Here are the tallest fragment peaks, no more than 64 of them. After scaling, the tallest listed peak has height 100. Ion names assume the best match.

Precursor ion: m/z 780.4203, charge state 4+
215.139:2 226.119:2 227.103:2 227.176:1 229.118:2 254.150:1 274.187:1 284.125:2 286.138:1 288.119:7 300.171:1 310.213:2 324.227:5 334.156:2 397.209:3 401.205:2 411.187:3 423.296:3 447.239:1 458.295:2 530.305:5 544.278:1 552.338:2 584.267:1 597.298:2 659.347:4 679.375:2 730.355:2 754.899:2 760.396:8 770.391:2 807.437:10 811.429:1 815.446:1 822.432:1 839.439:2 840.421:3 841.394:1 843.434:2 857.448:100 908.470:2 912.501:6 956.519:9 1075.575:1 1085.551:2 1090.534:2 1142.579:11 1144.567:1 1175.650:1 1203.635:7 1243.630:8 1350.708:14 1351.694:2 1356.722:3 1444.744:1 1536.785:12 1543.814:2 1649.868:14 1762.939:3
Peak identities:
| m/z | ion |
|---|---|
| 274.19 | y2 +VR |
| 530.31 | y4 +QQ |
| 659.35 | y5 +E |
| 760.40 | y6 +T |
| 857.45 | y7 +P |
| 956.52 | y8 +V |
| 1085.55 | y9 +E |
| 1142.58 | y10 +G |
| 1243.63 | y11 +T |
| 1356.72 | y12 +L |
| 226.12 | b2 +[Carbamidomethyl]-AP |
| 597.30 | b6 |
| 807.44 | b8 +PL |
| 1203.64 | b12 |
| 1350.71 | b13 +F |
| 1536.79 | b14 +W |
| 1649.87 | b15 +L |
| 1762.94 | b16 +L |
| 839.44 | y7-H2O |
| 840.42 | y7-NH3 |
| 1175.65 | a12 |
| 215.14 | int(LT) |
| 227.10 | int(EP) |
| 227.18 | int(LL) |
| 229.12 | int(EV) |
| 284.13 | int(PEG) |
| 286.14 | int(GEV) |
| 288.12 | int(TGE) |
| 300.17 | int(WL) |
| 334.16 | int(FW) |
| 397.21 | int(LPEG) |
| 401.21 | int(LTGE) |
| 447.24 | int(LFW) |
| 544.28 | int(PEGLF) |
| 584.27 | int(PTEQQ) |
| 730.36 | int(PEGLFW) |
Peptide call: [Carbamidomethyl]-APGGKEPLPEGLFWLLLTGEVPTEQQVR (confidence 40%); or APGGK[Carbamidomethyl]EPLPEGLFWLLLTGEVPTEQQVR (confidence 15%); or APGGKE[Carbamidomethyl]PLPEGLFWLLLTGEVPTEQQVR (confidence 5%)
The site of the modification is ambiguous.
Measured neutral mass: 3117.652 Da

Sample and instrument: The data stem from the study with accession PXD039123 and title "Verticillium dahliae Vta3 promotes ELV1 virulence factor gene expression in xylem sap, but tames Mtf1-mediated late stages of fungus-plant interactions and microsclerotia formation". Sample organism: Verticillium dahliae JR2. Experimental condition: strain: JR2; material: mycelium; medium: potato dextrose medium; time: 5 days growth; extract: GFP-Trap pull-down eluate. The proteins underwent trypsin digestion. MS/MS acquired on Q Exactive HF. Fragments with a clear isotope pattern were recalculated as singly charged ions.